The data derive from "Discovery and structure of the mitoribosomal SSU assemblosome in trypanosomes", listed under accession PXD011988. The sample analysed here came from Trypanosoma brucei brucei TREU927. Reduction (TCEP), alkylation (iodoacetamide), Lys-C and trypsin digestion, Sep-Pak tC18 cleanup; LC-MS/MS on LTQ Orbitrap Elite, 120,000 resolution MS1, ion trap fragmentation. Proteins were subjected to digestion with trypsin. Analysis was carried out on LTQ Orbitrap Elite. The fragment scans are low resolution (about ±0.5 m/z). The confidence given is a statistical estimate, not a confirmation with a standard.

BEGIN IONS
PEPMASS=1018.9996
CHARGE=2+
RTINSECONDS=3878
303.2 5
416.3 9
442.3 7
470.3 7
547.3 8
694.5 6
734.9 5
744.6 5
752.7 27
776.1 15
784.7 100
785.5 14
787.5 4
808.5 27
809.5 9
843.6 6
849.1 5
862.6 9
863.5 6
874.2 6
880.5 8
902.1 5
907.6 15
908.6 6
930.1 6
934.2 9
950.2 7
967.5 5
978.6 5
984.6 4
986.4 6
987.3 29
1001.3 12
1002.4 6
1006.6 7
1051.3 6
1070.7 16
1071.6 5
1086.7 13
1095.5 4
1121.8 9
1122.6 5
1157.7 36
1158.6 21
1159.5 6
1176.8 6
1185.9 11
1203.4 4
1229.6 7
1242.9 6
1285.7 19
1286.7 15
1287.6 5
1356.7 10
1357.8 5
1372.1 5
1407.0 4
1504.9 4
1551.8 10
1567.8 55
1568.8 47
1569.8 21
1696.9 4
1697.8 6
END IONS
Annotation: 303.2 y3; 416.3 y4; 470.3 b5; 547.3 y5; 694.5 y6; 752.7 b8; 784.7 y14++; 808.5 y7; 809.5 y7 isotope; 849.1 y15++; 862.6 b9-H2O; 880.5 b9; 907.6 y8; 908.6 y8 isotope; 934.2 y17++; 967.5 b10; 1070.7 y9; 1071.6 y9 isotope; 1157.7 y10; 1158.6 y10 isotope; 1285.7 y11; 1286.7 y11 isotope; 1356.7 y12; 1357.8 y12 isotope; 1567.8 y14; 1568.8 y14 isotope; 1696.9 y15
Putative peptide: GLGLEPNAQSYVNM(ox)MLGAR 85% / GLGLEPNAQSYVNMM(ox)LGAR 10%
Positional isomers that this scan does not fully resolve.
Modified residues: oxidation on M14; Molecular formula: C86H141N25O28S2; Calculated mass: 2035.9819 Da; Explained intensity: 63%; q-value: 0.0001; From protein: Mitochondrial RNA binding complex 1 subunit (Tb10.70.7960, Q38CK0)